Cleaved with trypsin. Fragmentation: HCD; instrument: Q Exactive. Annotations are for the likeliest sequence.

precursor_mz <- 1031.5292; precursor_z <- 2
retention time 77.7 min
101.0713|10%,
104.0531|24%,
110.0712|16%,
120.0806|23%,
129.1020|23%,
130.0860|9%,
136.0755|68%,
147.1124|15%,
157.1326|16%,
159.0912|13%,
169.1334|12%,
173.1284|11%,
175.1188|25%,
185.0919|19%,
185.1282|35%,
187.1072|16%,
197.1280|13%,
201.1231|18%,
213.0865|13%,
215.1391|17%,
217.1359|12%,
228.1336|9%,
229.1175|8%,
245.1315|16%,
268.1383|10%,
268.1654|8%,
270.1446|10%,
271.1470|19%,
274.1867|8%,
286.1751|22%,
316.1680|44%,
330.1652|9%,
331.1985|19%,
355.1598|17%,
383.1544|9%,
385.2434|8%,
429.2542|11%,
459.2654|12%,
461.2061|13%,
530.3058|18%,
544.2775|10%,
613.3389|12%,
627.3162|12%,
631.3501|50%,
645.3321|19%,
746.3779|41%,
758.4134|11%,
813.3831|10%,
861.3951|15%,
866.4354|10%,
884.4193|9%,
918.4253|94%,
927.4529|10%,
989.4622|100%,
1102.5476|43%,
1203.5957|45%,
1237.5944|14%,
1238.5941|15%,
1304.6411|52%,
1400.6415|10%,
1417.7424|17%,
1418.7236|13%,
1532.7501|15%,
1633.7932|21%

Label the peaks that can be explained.
175.1188: y1 +R, 274.1867: y2 +V, 459.2654: y4 +AN, 631.3501: y6 +TA, 746.3779: y7 +D, 918.4253: y9 +GD, 989.4622: y10 +A, 1102.5476: y11 +L, 1203.5957: y12 +T, 1304.6411: y13 +T, 1633.7932: y16 +TDL, 185.1282: b2 +AL, 316.1680: b3 +M, 429.2542: b4 +L, 645.3321: b6 +TD, 758.4134: b7 +L, 1532.7501: b15, 613.3389: y6-H2O, 627.3162: b6-H2O, 157.1326: a2, 197.1280: int(LT-H2O), 201.1231: int(DL-CO), 215.1391: int(LT), 217.1359: int(LM-CO), 229.1175: int(DL), 245.1315: int(LM), 268.1654: int(TLA-H2O), 286.1751: int(TLA), 330.1652: int(LTD), 461.2061: int(MLTD), 104.0531: M immonium

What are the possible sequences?
ALMLTDLTTLAGDDTAANVR
Match confidence: 0.99

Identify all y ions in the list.
y1, y2, y4, y6, y7, y9, y10, y11, y12, y13 and y16.

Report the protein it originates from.
deoxyribose-phosphate aldolase (Dera, Q7K209), residues 56 to 75.

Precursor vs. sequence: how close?
We calculate m/z 1031.5279, so the error is +1.3 ppm.

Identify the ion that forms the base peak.
The peak at m/z 989.4622 belongs to y10, i.e. the last 10 residues (AGDDTAANVR), charge 1+.